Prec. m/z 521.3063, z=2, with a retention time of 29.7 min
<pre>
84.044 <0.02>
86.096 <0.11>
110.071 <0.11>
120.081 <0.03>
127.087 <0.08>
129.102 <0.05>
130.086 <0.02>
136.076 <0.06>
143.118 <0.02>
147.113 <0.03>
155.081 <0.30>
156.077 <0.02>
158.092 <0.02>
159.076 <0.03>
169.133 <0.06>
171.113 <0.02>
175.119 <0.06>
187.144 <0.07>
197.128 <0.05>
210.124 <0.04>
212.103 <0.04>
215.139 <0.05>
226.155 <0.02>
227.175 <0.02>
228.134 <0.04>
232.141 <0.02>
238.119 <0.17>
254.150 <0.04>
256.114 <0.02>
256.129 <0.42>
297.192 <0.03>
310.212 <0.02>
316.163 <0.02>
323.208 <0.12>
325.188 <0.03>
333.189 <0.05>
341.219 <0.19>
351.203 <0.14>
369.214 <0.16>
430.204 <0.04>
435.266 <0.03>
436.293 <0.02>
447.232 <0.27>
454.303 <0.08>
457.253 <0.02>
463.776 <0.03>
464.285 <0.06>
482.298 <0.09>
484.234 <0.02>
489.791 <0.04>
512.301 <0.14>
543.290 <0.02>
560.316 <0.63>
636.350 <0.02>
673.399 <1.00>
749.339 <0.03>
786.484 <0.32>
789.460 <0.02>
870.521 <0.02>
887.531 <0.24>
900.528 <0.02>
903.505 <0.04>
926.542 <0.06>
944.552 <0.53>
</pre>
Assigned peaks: y1+ at 175.119 | y2+ at 232.141 | y3+ at 333.189 | y4+ at 447.232 | y5+ at 560.316 | y6+ at 673.399 | y7+ at 786.484 | y8+ at 887.531 | y9+ at 944.552 | b2+ at 155.081 | b3+ at 256.129 | b4+ at 369.214 | b5+ at 482.298 | y1-NH3+ at 158.092 | y3-NH3+ at 316.163 | y4-NH3+ at 430.204 | y5-NH3+ at 543.290 | y8-H2O++ at 435.266 | y9-H2O+ at 926.542 | y9-H2O++ at 463.776 | b3-H2O+ at 238.119 | b4-H2O+ at 351.203 | b5-H2O+ at 464.285 | a2+ at 127.087 | a3+ at 228.134 | a4+ at 341.219 | a5+ at 454.303 | parent-H2O++ at 512.301 | int. GT at 159.076 | int. TI-CO at 187.144 | int. TI-H2O at 197.128 | int. TI at 215.139 | int. IL at 227.175 | immonium L/I at 86.096
Assignment: PGTILINTGR (prob. 99%)
Error: +0.2 ppm | Cleavages seen: 9 of 9 | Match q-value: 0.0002 | Measured neutral mass: 1040.598 Da

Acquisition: In terms of species, the sample is from Prevotella intermedia ATCC 25611 = DSM 20706. Experimental condition: strain: ATCC 25611. The enzyme used for digestion was trypsin. MS instrument: Orbitrap Fusion Lumos.